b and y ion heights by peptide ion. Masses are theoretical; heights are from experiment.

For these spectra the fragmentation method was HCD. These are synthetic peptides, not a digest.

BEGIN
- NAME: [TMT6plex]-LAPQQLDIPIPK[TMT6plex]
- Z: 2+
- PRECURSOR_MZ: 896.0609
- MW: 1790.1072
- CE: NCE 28
343.254:0.170 <b1+>
376.276:0.040 <y1+>
414.291:0.510 <b2+>
473.328:1.000 <y2+>
639.403:0.040 <b4+>
683.465:0.570 <y4+>
689.419:0.090 <y10++>
724.937:0.060 <y11++>
767.461:0.070 <b5+>
796.549:0.340 <y5+>
880.545:0.110 <b6+>
911.576:0.080 <y6+>
995.572:0.360 <b7+>
1024.660:0.050 <y7+>
1108.656:0.310 <b8+>
1152.719:0.030 <y8+>
1205.709:0.040 <b9+>
1318.793:0.320 <b10+>
1377.830:0.260 <y10+>
1448.867:0.050 <y11+>
END

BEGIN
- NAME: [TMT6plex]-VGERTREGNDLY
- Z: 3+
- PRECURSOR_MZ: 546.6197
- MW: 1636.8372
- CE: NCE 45
182.081:1.000 <y1+>
295.165:0.091 <y2+>
329.239:0.509 <b1+>
336.206:0.382 <b4++>
386.260:0.637 <b2+>
386.729:0.109 <b5++>
464.780:0.073 <b6++>
515.303:0.528 <b3+>
529.301:0.036 <b7++>
614.833:0.491 <b9++>
655.310:0.200 <y11++>
672.347:0.236 <b10++>
772.451:0.055 <b5+>
866.400:0.036 <y7+>
967.448:0.036 <y8+>
END

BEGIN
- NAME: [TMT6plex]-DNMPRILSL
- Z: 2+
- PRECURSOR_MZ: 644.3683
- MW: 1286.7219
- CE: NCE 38
132.102:0.100 <y1+>
219.134:0.390 <y2+>
332.218:0.040 <y3+>
345.197:0.670 <b1+>
422.221:0.800 <b5++>
459.240:0.350 <b2+>
478.763:0.150 <b6++>
535.305:0.270 <b7++>
578.821:0.340 <b8++>
590.281:1.000 <b3+>
601.403:0.030 <y5+>
687.333:0.030 <b4+>
698.456:0.280 <y6+>
829.496:0.100 <y7+>
943.539:0.560 <y8+>
END

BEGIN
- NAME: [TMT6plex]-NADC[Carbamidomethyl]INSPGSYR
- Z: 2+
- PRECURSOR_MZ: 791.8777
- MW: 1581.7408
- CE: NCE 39
175.119:0.558 <y1+>
338.182:0.115 <y2+>
344.213:0.590 <b1+>
415.250:0.246 <b2+>
425.214:0.049 <y3+>
482.236:0.049 <y4+>
530.277:1.000 <b3+>
579.289:0.459 <y5+>
666.321:0.246 <y6+>
690.308:0.606 <b4+>
780.363:0.197 <y7+>
803.392:0.279 <b5+>
893.448:0.115 <y8+>
917.435:0.344 <b6+>
1004.467:0.229 <b7+>
1053.478:0.639 <y9+>
1158.541:0.033 <b9+>
1168.505:0.131 <y10+>
1239.542:0.148 <y11+>
1245.573:0.033 <b10+>
1408.636:0.082 <b11+>
END